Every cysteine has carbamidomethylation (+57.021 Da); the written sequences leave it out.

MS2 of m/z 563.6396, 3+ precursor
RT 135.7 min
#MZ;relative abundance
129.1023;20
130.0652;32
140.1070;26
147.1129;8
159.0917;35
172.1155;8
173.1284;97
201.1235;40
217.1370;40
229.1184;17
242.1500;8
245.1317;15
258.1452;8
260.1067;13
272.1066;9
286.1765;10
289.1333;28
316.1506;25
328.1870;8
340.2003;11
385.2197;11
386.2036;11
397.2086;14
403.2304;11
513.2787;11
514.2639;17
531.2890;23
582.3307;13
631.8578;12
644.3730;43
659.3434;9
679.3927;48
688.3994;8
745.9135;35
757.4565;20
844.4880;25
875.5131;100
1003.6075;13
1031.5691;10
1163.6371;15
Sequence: MLETK(+56.03)WSLLQQQK [probable]
Modifications: propionylation on K5
Chemical formula: C76H125N19O22S
Theoretical neutral mass: 1687.8967 Da
Mass error: +0.1 ppm
Intensity explained: 34%
Bond coverage: 8 of 12
Protein: Keratin, type II cytoskeletal 8 (KRT8, P05787)
Location: 118-130
Protein's organism: Homo sapiens
Precursor neutral mass: 1687.897 Da
Peak annotations:
| m/z | ion |
|---|---|
| 147.1129 | y1 |
| 403.2304 | y3 |
| 531.2890 | y4 |
| 644.3730 | y5 |
| 757.4565 | y6 |
| 844.4880 | y7 |
| 245.1317 | b2 |
| 659.3434 | b5 |
| 129.1023 | y1-H2O |
| 258.1452 | y2-NH3 |
| 385.2197 | y3-H2O |
| 386.2036 | y3-NH3 |
| 513.2787 | y4-H2O |
| 514.2639 | y4-NH3 |
| 217.1370 | a2 |
| 159.0917 | imm W |

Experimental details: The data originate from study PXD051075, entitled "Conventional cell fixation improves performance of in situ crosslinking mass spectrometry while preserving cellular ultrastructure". Species in the dataset: Escherichia coli and Homo sapiens. Cleavage enzyme: trypsin. The fragmentation method was HCD, and the measurements were made on Orbitrap Eclipse.